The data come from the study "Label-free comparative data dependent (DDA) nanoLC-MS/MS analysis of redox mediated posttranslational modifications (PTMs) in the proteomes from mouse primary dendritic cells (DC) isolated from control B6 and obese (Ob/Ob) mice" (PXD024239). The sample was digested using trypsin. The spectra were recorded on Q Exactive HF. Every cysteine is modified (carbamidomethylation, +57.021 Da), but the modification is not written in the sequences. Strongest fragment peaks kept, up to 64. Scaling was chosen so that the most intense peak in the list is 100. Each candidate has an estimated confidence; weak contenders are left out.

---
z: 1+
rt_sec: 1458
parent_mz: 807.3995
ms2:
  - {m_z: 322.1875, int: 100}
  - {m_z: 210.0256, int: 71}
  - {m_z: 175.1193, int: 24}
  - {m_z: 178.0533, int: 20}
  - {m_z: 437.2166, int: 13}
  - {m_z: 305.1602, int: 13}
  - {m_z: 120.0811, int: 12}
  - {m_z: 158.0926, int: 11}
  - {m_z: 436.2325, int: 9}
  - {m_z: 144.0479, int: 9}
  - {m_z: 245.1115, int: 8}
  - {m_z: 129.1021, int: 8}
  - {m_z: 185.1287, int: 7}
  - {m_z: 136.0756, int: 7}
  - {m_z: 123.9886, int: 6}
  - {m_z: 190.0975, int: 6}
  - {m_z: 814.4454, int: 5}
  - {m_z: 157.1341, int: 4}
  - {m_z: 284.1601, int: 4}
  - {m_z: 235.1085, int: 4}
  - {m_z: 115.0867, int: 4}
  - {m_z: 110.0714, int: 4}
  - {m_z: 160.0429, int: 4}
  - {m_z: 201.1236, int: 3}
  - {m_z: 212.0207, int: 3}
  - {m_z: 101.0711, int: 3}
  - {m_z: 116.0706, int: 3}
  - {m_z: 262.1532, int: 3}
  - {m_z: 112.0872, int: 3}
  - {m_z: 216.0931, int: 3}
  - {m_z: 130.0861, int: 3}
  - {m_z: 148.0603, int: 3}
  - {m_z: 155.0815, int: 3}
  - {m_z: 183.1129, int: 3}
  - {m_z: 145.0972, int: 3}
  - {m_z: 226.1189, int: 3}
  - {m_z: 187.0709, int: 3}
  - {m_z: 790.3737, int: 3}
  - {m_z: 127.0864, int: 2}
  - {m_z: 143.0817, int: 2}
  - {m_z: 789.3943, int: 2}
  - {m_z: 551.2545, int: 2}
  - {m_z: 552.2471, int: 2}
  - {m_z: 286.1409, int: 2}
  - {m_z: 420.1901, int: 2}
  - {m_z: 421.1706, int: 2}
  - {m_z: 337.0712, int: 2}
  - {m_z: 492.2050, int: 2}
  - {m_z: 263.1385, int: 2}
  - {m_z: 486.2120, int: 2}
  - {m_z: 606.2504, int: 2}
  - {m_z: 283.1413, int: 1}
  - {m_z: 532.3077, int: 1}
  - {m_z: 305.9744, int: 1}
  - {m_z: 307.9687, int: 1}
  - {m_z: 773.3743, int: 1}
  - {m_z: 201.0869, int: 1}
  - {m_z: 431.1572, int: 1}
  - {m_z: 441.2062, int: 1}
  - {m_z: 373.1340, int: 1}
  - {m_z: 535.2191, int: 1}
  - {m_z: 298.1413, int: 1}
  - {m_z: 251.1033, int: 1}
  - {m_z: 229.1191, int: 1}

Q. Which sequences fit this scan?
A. LAADDFR 99%

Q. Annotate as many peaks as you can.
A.
ion	m/z
y2	322.1875
y1	175.1193
y3	437.2166
immonium F	120.0811
b2	185.1287
a2	157.1341
immonium R-NH3	112.0872
precursor-NH3	790.3737
precursor-H2O	789.3943
y4	552.2471
b5	486.2120
y5-NH3	606.2504
int(AADD)	373.1340
y4-NH3	535.2191

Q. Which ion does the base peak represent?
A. m/z 322.1875 is y2: the last 2 residues (FR), charge 1+.

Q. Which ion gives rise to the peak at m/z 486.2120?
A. The ion observed at m/z 486.2120 is b5. It represents the first 5 residues (LAADD), charge 1+.

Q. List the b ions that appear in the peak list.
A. b2 and b5.